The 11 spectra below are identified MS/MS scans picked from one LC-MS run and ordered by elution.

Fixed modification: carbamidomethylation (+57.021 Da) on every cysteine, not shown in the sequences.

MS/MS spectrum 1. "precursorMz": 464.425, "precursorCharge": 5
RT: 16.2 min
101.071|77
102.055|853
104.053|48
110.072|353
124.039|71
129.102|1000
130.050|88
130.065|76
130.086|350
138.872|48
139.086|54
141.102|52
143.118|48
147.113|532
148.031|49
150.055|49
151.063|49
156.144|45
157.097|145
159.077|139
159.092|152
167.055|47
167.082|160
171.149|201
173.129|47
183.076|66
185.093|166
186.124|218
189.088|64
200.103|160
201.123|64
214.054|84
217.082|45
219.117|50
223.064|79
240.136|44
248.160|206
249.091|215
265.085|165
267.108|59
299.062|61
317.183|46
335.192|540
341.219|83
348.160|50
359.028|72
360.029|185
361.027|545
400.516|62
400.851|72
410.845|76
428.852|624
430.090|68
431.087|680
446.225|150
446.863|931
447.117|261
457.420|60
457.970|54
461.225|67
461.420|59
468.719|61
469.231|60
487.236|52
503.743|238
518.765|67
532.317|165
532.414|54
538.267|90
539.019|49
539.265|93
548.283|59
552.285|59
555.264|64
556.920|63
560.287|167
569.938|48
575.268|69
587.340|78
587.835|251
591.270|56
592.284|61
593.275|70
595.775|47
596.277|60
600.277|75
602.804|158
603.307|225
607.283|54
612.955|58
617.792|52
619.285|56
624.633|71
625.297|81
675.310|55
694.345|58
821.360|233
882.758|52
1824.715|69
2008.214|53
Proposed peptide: TM(ox)VVHEKQDDLGKGGNEESTK (99%)
Interpreted peaks: 129.102 y1-H2O; 102.055 E immonium; 335.192 y3; 147.113 y1; 110.072 H immonium; 130.086 y1-NH3; 503.743 y10++; 821.360 y8; 249.091 b2; 248.160 y2; 560.287 y11++; 185.093 b2-CH4SO; 159.092 y3-H2O++; 446.225 y4-H2O; 101.071 Q immonium; 600.277 b10++; 400.851 b10+++ M+1; 624.633 y17+++; 593.275 y5; 575.268 y5-H2O; 400.516 b10+++; 591.270 b10-H2O++; 675.310 y13++; 617.792 y12++; 348.160 b3; 104.053 M immonium; 317.183 y3-H2O

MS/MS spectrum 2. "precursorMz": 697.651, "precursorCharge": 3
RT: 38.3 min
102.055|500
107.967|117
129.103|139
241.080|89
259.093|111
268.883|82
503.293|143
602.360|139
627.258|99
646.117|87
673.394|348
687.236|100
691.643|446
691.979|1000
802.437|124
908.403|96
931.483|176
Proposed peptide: QEEKEEEEEEEAVAREK (90%)
Interpreted peaks: 691.979 p-NH3+++; 102.055 E immonium; 691.643 p-H2O+++; 673.394 y6; 931.483 y8; 503.293 y4; 129.103 y1-H2O; 602.360 y5; 802.437 y7; 259.093 int(EE); 627.258 b5-NH3; 908.403 b15++; 241.080 b2-NH3

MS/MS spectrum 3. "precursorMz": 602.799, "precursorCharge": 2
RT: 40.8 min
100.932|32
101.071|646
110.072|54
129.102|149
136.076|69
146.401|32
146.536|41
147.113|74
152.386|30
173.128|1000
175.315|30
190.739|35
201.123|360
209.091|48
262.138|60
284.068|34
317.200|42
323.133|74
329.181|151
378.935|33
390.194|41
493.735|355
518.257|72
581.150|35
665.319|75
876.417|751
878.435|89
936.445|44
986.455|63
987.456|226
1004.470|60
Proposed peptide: LSQVDPEM(ox)AAK (90%)
Interpreted peaks: 173.128 a2; 876.417 y8; 101.071 Q immonium; 201.123 b2; 493.735 y9-H2O++; 329.181 b3; 129.102 y1-H2O; 147.113 y1; 986.455 y9-H2O; 1004.470 y9

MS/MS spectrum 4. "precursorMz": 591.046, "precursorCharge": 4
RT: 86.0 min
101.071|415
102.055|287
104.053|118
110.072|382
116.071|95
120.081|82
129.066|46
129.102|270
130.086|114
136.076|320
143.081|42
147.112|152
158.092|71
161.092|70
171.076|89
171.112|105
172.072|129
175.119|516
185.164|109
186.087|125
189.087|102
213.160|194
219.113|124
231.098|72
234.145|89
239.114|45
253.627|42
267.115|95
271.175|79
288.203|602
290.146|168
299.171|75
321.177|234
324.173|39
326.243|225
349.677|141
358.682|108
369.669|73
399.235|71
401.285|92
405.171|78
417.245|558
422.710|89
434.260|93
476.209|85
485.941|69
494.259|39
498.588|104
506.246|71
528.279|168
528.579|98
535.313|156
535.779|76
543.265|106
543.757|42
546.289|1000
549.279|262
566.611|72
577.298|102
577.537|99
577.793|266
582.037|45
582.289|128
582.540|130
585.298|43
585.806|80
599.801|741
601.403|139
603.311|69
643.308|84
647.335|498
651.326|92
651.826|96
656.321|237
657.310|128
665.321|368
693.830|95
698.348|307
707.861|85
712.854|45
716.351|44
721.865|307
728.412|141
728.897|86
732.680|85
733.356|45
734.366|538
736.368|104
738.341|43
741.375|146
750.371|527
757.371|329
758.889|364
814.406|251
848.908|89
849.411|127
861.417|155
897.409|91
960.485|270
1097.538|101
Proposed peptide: LGQYRNEVHTMLGQSTEEIR (99%)
Interpreted peaks: 546.289 y4; 599.801 b10++; 288.203 y2; 417.245 y3; 734.366 y6; 750.371 b13++; 175.119 y1; 647.335 y5; 101.071 Q immonium; 110.072 H immonium; 665.321 b11++; 136.076 Y immonium; 721.865 b12++; 102.055 E immonium; 960.485 b8; 549.279 b9++; 814.406 b14++; 656.321 b11-H2O++; 528.279 y4-H2O; 861.417 b7; 741.375 b13-H2O++; 582.289 y10++; 849.411 b15-NH3++; 186.087 int(GQ); 104.053 M immonium; 358.682 y6-H2O++; 543.265 b14+++; 171.112 b2; 189.087 int(ST); 1097.538 b9; 171.076 int(ST-H2O); 422.710 y7-H2O++; 848.908 b15-H2O++; 271.175 a3; 299.171 b3; 231.098 int(TE); 158.092 y1-NH3; 399.235 y3-H2O; 161.092 int(ST-CO); 712.854 b12-H2O++; 239.114 int(HT); 716.351 y6-H2O; 324.173 y5++

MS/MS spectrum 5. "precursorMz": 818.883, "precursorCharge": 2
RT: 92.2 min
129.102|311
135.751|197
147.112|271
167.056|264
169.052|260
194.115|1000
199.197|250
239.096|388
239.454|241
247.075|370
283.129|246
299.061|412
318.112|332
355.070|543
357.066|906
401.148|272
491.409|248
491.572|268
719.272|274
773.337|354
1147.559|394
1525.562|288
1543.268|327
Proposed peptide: MDATANDVPSPYEVK (90%)
Interpreted peaks: 1147.559 y10; 247.075 b2; 318.112 b3; 129.102 y1-H2O; 719.272 b7; 401.148 b4-H2O; 147.112 y1

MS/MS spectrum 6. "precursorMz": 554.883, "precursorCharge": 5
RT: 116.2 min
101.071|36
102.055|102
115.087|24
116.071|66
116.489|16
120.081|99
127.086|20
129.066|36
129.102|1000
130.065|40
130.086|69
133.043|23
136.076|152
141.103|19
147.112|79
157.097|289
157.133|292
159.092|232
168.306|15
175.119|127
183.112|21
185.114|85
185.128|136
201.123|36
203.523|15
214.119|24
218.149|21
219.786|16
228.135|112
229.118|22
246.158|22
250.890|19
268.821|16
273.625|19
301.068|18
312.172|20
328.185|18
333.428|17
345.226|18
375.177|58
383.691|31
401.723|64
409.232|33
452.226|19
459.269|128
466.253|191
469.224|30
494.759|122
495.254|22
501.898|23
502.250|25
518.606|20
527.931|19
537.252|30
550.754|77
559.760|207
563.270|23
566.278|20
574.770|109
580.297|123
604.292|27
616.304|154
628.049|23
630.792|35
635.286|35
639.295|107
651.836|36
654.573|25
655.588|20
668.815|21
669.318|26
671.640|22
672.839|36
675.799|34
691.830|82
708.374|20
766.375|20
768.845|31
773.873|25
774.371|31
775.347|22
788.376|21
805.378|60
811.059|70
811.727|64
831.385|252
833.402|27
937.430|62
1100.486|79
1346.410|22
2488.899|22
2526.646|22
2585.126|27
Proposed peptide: GVALADFNRDGKVDIVYGNWNGPHR (90%)
Interpreted peaks: 129.102 a2; 157.133 int(AL-CO); 157.097 b2; 159.092 W immonium; 466.253 y4; 136.076 Y immonium; 185.128 int(AL); 175.119 y1; 580.297 y5; 228.135 b3; 120.081 F immonium; 550.754 y9++; 937.430 y8; 375.177 y6-NH3++; 201.123 int(DI-CO); 409.232 y3; 383.691 y6++; 469.224 y8++; 563.270 y5-NH3; 229.118 int(DI); 766.375 y6; 328.185 int(VDI)

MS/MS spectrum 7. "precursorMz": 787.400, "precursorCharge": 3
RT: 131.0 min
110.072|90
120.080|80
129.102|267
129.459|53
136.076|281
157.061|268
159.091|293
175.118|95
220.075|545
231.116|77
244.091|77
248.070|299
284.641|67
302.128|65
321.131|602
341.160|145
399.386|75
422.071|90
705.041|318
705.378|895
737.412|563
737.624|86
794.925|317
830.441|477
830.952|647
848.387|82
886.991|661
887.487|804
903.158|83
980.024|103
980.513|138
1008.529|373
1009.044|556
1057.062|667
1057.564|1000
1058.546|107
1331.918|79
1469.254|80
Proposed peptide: CSPGWLADGSVRYPIITPSQR (90%)
Interpreted peaks: 1057.564 y9-NH3; 887.487 y16++ M+1; 1057.062 y19++; 886.991 y16++; 737.412 y13++; 220.075 a2; 830.441 y15++; 1008.529 y18++; 705.041 y19+++; 794.925 y14++; 248.070 b2; 159.091 W immonium; 136.076 Y immonium; 341.160 int(PGW); 980.024 y17++; 175.118 y1; 244.091 int(ADG)

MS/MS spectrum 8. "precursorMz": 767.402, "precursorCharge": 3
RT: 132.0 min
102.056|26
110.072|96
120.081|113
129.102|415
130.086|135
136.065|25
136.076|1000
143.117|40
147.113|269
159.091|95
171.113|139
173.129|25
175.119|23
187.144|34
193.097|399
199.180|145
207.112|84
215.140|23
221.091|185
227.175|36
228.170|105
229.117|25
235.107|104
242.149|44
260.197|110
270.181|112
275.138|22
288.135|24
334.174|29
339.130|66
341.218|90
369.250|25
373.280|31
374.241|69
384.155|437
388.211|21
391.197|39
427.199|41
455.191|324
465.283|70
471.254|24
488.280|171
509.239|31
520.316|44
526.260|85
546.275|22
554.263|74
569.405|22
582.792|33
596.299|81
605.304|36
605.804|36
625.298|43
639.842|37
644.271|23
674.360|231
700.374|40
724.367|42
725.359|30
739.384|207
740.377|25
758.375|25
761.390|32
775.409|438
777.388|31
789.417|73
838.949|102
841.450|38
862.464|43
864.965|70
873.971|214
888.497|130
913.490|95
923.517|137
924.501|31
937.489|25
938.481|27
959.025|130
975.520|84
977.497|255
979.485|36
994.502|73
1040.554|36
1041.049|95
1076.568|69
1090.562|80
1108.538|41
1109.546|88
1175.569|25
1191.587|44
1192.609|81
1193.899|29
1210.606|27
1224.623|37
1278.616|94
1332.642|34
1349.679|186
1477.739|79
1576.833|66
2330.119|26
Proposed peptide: GYYAVAVVKASDTSITWNNLK (99%)
Interpreted peaks: 136.076 Y immonium; 775.409 y6; 384.155 b3; 129.102 y1-H2O; 193.097 a2; 455.191 b4; 147.113 y1; 674.360 y5; 873.971 y16++; 739.384 y13++; 1349.679 y12; 221.091 b2; 488.280 y4; 171.113 int(AV); 923.517 y17++; 130.086 y1-NH3; 888.497 y7; 959.025 y18++; 270.181 int(VAV); 260.197 y2; 228.170 int(VK); 235.107 int(YA); 159.091 W immonium; 1278.616 y11; 341.218 int(AVAV); 975.520 y8; 207.112 int(YA-CO); 596.299 y10++; 1477.739 y13; 554.263 b5; 864.965 y16-H2O++; 1076.568 y9; 374.241 y3; 1576.833 y14; 242.149 int(AVA); 1191.587 y10; 625.298 b6; 724.367 b7; 427.199 a4; 143.117 int(AV-CO); 1224.623 b12; 1040.554 y19++; 1332.642 y12-NH3; 187.144 int(IT-CO); 761.390 p-H2O+++; 334.174 int(YAV); 369.250 int(VAVV); 758.375 y6-NH3; 288.135 int(TW); 471.254 y4-NH3; 215.140 int(IT); 388.211 y6++

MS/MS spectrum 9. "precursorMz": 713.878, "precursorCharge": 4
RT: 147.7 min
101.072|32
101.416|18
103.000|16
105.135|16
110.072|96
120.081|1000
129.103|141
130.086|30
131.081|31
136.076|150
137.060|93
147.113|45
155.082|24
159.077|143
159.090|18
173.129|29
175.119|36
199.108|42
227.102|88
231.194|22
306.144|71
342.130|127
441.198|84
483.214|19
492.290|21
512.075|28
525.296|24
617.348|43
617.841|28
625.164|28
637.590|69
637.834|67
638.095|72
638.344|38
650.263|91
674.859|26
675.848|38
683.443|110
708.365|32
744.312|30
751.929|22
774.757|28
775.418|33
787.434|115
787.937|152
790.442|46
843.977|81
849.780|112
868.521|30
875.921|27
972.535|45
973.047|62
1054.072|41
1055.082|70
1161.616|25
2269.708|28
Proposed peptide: TGFPEDVYSAVLPKDVHEGQPLLNVK (90%)
Interpreted peaks: 120.081 F immonium; 787.937 y14++ M+1; 136.076 Y immonium; 159.077 b2; 129.103 y1-H2O; 342.130 int(PED); 787.434 y14++; 849.780 y23+++; 683.443 y6; 110.072 H immonium; 227.102 int(PE); 441.198 int(PEDV); 843.977 y15++; 306.144 b3; 637.590 y23++++; 972.535 y18++; 147.113 y1; 617.348 y11++; 199.108 int(PE-CO); 1054.072 y19++; 101.072 Q immonium; 131.081 a2; 130.086 y1-NH3; 868.521 y8; 674.859 y12++; 525.296 y14+++

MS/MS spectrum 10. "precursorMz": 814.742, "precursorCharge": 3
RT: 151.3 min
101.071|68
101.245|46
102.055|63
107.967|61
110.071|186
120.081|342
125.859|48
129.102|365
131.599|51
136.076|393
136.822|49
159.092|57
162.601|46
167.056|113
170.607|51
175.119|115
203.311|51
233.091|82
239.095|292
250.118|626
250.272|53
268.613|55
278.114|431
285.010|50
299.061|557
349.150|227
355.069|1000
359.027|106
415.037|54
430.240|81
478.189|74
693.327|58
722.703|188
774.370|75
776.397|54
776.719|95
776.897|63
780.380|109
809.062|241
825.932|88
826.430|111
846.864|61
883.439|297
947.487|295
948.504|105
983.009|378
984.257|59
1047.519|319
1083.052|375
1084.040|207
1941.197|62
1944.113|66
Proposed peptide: NYAEAKDVFLGTFLYEYSRR (90%)
Interpreted peaks: 250.118 a2; 278.114 b2; 136.076 Y immonium; 983.009 y16++; 1083.052 y18++; 120.081 F immonium; 1047.519 y17++; 883.439 y14++; 947.487 y15++; 809.062 p-NH3+++; 349.150 b3; 175.119 y1; 826.430 y13++ M+1; 776.719 y19+++; 825.932 y13++; 478.189 b4; 102.055 E immonium; 776.897 b14-NH3++; 693.327 y5-NH3; 776.397 y12++

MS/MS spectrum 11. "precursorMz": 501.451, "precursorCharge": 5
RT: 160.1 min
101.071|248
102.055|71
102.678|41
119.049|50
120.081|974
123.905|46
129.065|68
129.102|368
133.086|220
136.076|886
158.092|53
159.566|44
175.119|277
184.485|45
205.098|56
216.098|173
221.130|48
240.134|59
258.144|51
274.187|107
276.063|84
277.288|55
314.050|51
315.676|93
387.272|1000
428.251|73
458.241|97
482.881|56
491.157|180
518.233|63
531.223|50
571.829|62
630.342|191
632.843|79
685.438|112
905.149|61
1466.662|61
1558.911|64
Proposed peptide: TNCDLYEKLGEYGFQNAILVR (90%)
Interpreted peaks: 387.272 y3; 120.081 F immonium; 136.076 Y immonium; 175.119 y1; 101.071 Q immonium; 491.157 b4; 216.098 b2; 685.438 y6; 274.187 y2; 276.063 int(CD); 428.251 int(EKLG); 102.055 E immonium; 240.134 int(EK-H2O); 205.098 int(GF); 158.092 y1-NH3; 258.144 int(EK)

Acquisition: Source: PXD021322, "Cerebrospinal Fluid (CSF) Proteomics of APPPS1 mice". Sample organism: Mus musculus. The study explores proteome changes in the cerebrospinal fluid of APPPS1 transgenic mice, a model of β-amyloidosis, across age and disease. The aim is to relate cerebrospinal fluid protein changes to disease-state microglia signatures. Experimental condition: material: cerebrospinal fluid; time: adult. Proteolysis: trypsin. Recorded with HCD fragmentation (instrument: Q Exactive).